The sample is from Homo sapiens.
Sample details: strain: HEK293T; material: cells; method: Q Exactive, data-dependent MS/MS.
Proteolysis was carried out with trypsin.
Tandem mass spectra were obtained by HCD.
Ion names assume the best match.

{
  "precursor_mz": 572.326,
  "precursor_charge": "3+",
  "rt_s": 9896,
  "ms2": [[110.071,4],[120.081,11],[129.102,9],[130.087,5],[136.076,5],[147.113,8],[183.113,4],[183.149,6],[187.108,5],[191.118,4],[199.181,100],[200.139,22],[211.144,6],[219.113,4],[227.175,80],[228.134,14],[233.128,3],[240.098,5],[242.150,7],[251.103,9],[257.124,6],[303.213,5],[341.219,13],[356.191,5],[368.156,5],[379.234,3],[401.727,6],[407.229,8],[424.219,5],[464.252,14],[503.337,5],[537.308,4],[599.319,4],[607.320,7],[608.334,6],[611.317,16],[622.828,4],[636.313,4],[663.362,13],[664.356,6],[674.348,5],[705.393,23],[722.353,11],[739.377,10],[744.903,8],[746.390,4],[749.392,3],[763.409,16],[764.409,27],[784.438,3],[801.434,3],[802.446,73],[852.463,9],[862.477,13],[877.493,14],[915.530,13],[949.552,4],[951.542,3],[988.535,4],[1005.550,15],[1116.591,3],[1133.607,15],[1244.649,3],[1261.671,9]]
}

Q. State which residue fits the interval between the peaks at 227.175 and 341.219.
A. Taking the difference yields 114.044, in agreement with asparagine (N), residue mass 114.043.

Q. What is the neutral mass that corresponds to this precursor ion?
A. Neutral mass = 3 × (m/z − 1.00728) = 1713.956 Da.

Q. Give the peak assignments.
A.
  147.113 y1+ +K
  303.213 y2+ +R
  663.362 y5+ +C[+57.0215]SL
  764.409 y6+ +T
  877.493 y7+ +L
  1005.550 y8+ +Q
  1133.607 y9+ +Q
  1261.671 y10+ +Q
  744.903 y12++ +NI
  227.175 b2+ +LL
  341.219 b3+ +N
  129.102 y1-H2O+
  130.087 y1-NH3+
  200.139 y3-NH3++
  1116.591 y9-NH3+
  1244.649 y10-NH3+
  622.828 y10-NH3++
  199.181 a2+
  228.134 internal LN
  242.150 internal IQ
  257.124 internal QQ
  356.191 internal NIQ

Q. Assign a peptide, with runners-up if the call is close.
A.
1. LLNIQQQLTC[+57.0215]SLRK (near certain)
Probably co-isolated: LIIPPALGYGK/2 at m/z 571.35, with y4+ 424.219, y7+ 705.393, y8+ 802.446, y9+ 915.530